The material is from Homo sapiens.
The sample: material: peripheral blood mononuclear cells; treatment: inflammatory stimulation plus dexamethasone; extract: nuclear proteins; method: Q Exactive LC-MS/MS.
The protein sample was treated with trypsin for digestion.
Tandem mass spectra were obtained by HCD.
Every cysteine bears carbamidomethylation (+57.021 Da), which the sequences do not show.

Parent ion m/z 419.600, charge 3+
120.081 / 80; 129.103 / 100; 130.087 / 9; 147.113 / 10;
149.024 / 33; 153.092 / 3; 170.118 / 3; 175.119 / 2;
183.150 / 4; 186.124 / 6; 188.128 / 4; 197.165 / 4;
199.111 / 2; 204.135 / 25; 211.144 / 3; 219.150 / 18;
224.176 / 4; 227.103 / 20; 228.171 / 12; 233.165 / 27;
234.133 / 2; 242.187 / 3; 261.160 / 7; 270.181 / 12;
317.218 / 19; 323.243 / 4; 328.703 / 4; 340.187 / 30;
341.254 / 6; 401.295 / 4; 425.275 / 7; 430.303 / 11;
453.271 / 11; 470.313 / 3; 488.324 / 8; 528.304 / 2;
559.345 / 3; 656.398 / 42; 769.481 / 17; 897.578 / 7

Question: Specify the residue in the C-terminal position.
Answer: It is lysine (K).

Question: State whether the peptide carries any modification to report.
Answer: The answer is no.

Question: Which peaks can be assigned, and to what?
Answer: Imm-F at 120.081, y1-H2O+ at 129.103, y1-NH3+ at 130.087, y1+ at 147.113, internal LP-CO at 183.150, y2-H2O+ at 186.124, y2+ at 204.135, internal LP at 211.144, internal PE at 227.103, internal VK at 228.171, a2+ at 233.165, internal KL at 242.187, b2+ at 261.160, y3+ at 317.218, y6++ at 328.703, internal LPE at 340.187, internal VKL at 341.254, y4+ at 430.303, internal LPEI at 453.271, b4-H2O+ at 470.313, b4+ at 488.324, y5+ at 559.345, y6+ at 656.398, y7+ at 769.481, y8+ at 897.578

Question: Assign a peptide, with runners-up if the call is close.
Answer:
- LFVKLPEILGK (90%)

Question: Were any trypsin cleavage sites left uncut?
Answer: Total missed: 1 (after K4).

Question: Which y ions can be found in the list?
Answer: y1, y2, y3, y4, y5, y6, y7 and y8.

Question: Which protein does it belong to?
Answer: MSL complex subunit 3 (MSL3, Q8N5Y2), residues 459 to 469 (not unique: other genes encoding it, 1).